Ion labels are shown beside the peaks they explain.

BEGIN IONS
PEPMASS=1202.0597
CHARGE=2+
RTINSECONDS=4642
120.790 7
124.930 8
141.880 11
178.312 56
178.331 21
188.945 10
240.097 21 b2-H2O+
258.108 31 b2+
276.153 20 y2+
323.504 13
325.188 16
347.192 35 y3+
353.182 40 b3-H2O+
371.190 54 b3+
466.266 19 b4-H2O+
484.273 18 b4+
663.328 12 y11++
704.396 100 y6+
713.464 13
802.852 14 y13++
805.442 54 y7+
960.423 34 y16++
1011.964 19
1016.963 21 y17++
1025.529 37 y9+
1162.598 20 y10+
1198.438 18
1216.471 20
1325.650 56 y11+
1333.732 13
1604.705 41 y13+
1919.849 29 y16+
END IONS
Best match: EQLISDIC(triox)QYHGYTPFLAEK, good
Formula: C107H159N25O36S; Precursor error: -2.2 ppm; Intensity explained: 75%; Backbone bonds with an ion: 11 of 19; Residues whose order the peaks leave open: E1-Q2, S5-I7, C8-Q9, G12-Y13, P15-L17, E19-K20

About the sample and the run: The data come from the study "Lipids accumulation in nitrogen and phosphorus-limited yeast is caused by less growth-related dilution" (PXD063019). The study's record names Yarrowia lipolytica and Rhodotorula toruloides. The sample: strain: IFO0880; material: cells; method: label-free data-dependent acquisition, Orbitrap Fusion Lumos. Digest: trypsin. Peptide fragmentation: HCD.